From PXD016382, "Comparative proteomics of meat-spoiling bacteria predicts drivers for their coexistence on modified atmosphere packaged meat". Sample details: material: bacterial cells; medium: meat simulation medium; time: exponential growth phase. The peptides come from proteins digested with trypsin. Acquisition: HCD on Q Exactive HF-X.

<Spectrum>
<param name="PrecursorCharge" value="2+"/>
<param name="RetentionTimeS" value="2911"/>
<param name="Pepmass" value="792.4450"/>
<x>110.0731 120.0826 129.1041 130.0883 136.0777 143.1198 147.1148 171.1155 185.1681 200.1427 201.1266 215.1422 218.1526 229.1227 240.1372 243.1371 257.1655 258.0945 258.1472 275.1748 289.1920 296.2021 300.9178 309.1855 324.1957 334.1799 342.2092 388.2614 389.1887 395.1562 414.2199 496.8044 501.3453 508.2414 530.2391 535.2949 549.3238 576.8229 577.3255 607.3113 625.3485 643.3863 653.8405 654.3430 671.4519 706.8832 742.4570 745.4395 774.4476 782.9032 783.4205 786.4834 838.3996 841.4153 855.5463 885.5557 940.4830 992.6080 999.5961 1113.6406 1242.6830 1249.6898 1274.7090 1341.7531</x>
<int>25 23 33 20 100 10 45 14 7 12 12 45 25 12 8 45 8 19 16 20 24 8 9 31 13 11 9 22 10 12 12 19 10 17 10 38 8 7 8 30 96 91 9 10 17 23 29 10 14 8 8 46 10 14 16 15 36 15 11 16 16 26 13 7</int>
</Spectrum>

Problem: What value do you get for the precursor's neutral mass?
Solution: 1582.875 Da, i.e. (m/z − 1.00728) × 2.

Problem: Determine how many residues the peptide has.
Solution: The peptide has 14 residues.

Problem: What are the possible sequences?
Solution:
1. EIVENNVN(deam)GLLLQK (confidence 99%)

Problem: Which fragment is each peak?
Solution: {"147.11": "y1", "275.17": "y2", "388.26": "y3", "501.35": "y4", "671.45": "y6", "786.48": "y7", "885.56": "y8", "999.60": "y9", "1113.64": "y10", "1242.68": "y11", "1341.75": "y12", "243.14": "b2", "342.21": "b3", "129.10": "y1-H2O", "130.09": "y1-NH3", "257.17": "y2-H2O", "258.15": "y2-NH3", "324.20": "b3-H2O", "215.14": "a2"}

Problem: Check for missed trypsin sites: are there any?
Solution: No missed sites.